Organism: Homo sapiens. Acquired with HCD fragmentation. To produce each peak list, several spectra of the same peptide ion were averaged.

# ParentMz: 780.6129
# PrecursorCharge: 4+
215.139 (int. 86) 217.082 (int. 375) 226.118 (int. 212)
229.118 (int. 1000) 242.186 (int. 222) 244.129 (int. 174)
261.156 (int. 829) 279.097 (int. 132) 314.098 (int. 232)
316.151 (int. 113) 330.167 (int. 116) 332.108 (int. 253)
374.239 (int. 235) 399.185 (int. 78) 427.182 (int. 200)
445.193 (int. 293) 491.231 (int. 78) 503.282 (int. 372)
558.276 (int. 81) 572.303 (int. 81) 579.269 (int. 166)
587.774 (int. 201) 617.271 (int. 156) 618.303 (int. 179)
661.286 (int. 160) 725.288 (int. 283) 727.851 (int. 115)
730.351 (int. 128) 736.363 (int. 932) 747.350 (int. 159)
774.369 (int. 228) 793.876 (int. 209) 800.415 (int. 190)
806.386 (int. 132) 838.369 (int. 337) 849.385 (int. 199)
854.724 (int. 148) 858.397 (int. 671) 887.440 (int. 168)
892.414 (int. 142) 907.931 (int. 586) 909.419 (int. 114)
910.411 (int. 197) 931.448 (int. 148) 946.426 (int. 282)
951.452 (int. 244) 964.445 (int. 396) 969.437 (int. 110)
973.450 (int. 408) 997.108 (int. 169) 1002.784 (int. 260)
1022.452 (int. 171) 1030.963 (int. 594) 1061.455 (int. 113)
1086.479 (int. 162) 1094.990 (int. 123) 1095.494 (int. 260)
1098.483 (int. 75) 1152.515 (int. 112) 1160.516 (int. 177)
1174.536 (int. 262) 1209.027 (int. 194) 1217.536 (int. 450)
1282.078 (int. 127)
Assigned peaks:
261.156,y2 +NK
374.239,y3 +I
503.282,y4 +E
618.303,y5 +D
747.350,y6 +E
910.411,y7 +Y
736.363,y11²⁺
793.876,y12²⁺ +D
858.397,y13²⁺ +E
907.931,y14²⁺ +V
973.450,y15²⁺ +M
1030.963,y16²⁺ +D
1094.990,y17²⁺ +Q
1160.516,y18²⁺ +M
1217.536,y19²⁺ +N
854.724,y20³⁺ +K
892.414,y21³⁺ +L
964.445,y23³⁺ +SE
1002.784,y24³⁺ +D
229.118,b2 +LD
316.151,b3 +S
445.193,b4 +E
558.276,b5 +L
800.415,b7 +KN
931.448,b8 +M
1174.536,b10 +QD
587.774,b10²⁺
244.129,y2-NH3
727.851,y11-NH3²⁺
849.385,y13-H2O²⁺
1022.452,y16-NH3²⁺
1086.479,y17-NH3²⁺
1209.027,y19-NH3²⁺
427.182,b4-H2O
217.082,internal-SE
242.186,internal-LK
279.097,internal-DY
314.098,internal-DSE-H2O
330.167,internal-SEL
332.108,internal-DSE
1095.494,y17²⁺ M+1
Assignment: LDSELKNMQDMVEDYRNKYEDEINK, probability 99%
Modified residues: none
Chemical formula: C131H207N35O49S2
Bond coverage: 20 of 24
Source protein: Keratin, type II cytoskeletal 1 (KRT1, P04264)
Organism: Homo sapiens
Residues whose order the peaks leave open: Y15-K18, N24-K25